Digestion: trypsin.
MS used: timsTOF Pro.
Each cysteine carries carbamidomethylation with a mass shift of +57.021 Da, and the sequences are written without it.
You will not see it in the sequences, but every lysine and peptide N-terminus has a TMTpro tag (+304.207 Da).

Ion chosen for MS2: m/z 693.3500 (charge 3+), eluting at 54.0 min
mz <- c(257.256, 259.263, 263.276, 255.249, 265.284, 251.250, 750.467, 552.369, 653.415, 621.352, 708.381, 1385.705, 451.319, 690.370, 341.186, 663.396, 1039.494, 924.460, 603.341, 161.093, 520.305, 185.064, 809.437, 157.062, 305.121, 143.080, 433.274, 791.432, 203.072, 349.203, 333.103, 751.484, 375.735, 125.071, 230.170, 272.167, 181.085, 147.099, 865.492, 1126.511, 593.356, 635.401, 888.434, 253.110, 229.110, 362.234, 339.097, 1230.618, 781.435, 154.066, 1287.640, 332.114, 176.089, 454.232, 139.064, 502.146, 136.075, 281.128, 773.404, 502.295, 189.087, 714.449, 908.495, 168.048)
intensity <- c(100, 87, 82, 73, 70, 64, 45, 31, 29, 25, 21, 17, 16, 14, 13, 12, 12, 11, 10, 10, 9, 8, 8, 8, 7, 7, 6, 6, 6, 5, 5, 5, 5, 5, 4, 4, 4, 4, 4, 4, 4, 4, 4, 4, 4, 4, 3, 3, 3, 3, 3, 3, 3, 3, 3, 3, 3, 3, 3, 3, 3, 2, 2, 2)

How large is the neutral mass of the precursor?
The calculation (m/z − 1.00728) × 3 returns 2077.028 Da.

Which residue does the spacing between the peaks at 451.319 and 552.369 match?
The difference is 101.050, which corresponds to threonine (T), residue mass 101.048.

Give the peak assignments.
- 451.319: y(1)
- 552.369: y(2)
- 653.415: y(3)
- 750.467: y(4)
- 375.735: y(4)++
- 865.492: y(5)
- 362.234: b(1)
- 433.274: b(2)
- 520.305: b(3)
- 621.352: b(4)
- 708.381: b(5)
- 809.437: b(6)
- 924.460: b(7)
- 1039.494: b(8)
- 1126.511: b(9)
- 635.401: y(3)-H2O
- 502.295: b(3)-H2O
- 603.341: b(4)-H2O
- 690.370: b(5)-H2O
- 791.432: b(6)-H2O
- 593.356: a(4)
- 781.435: a(6)

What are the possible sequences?
1. GASTSTDDSSDPTTK [secure, 99%]